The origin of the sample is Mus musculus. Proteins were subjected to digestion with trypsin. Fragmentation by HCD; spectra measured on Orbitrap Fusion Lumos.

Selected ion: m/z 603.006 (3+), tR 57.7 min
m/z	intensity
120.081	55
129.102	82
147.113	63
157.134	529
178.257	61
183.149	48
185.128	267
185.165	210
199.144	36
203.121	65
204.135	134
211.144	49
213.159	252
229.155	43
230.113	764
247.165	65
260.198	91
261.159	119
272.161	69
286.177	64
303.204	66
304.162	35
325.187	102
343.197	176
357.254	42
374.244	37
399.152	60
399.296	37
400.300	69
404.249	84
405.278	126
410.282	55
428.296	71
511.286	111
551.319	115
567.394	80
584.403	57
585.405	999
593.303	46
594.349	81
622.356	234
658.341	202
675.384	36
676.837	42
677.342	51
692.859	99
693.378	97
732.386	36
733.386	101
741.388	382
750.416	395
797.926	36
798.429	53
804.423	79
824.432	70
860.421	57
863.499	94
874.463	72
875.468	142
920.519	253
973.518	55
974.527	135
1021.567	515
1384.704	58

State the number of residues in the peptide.
17 residues.

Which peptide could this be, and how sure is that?
VILPPGKELAMPGEDLK
How sure: 0.99
Competing matches: n/a

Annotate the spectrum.
129.10: y1-H2O, 147.11: y1, 185.17: a2, 213.16: b2, 260.20: y2, 405.28: b4-H2O, 658.34: y6, 692.86: y13++, 732.39: y14-H2O++, 741.39: y14++, 797.93: y15++, 798.43: y15++ 13C, 860.42: y8, 973.52: y9, 1384.70: y13
Probably co-isolated: AITGIQAFTVGK (2+), giving 185.13: b2, 204.14: y2, 286.18: b3, 303.20: y3, 343.20: b4, 404.25: y4, 551.32: y5, 622.36: y6, 750.42: y7, 863.50: y8, 920.52: y9, 1021.57: y10